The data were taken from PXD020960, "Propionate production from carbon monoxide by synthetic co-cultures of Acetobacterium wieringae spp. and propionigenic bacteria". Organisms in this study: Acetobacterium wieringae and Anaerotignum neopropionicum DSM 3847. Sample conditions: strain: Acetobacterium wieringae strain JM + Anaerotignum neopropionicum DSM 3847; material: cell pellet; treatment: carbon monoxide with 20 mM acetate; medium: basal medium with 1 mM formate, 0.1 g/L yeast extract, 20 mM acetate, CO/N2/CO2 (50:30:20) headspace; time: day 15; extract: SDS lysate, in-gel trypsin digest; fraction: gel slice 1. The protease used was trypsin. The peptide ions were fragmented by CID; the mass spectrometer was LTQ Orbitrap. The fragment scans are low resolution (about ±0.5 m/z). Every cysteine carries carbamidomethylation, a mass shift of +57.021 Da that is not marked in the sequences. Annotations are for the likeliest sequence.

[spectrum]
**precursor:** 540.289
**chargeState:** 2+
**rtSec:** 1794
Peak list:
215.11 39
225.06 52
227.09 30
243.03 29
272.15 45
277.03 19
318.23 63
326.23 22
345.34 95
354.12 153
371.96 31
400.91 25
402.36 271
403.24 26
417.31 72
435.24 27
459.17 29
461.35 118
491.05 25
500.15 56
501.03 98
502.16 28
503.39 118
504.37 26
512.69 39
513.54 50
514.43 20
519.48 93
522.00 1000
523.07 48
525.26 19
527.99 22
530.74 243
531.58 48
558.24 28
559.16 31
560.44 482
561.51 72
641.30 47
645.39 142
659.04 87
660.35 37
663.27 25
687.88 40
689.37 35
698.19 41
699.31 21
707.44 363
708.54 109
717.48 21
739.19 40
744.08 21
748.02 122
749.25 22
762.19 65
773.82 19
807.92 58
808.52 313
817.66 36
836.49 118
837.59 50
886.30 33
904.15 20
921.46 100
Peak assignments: 318.23: y3 +NGK; 645.39: y6 +DIV; 808.52: y7 +Y; 921.46: y8 +I; 461.35: y8^2; 272.15: b3 +SAI; 435.24: b4 +Y; 663.27: b6 +DI
Top candidate: SAIYDIVNGK (prob. 99%)
Modified residues: none; Molecular formula: C48H78N12O16; Calculated monoisotopic mass: 1078.5659 Da; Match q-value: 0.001; Protein: Anthranilate phosphoribosyltransferase (trpD, A0ABY6HA48); Precursor neutral mass: 1078.563 Da; Order not fixed by the main ion series: S1-A2, D5-I6, N8-K10